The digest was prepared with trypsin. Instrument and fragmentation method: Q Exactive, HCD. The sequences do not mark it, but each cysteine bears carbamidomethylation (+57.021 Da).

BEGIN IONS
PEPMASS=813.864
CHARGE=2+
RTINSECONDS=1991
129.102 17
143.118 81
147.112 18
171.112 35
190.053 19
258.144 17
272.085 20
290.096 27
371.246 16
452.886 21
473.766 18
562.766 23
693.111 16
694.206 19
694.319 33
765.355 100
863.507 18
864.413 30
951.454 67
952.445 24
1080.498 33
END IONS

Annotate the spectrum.
147.112 = y1; 694.319 = y6; 765.355 = y7; 864.413 = y8; 951.454 = y9; 1080.498 = y10; 171.112 = b2; 258.144 = b3; 129.102 = y1-H2O; 143.118 = a2; 272.085 = internal SSD-H2O; 290.096 = internal SSD

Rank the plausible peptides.
GISSDSESVASCNSVK
How sure: 99%

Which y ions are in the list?
y1, y6, y7, y8, y9 and y10.

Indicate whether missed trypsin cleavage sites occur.
No.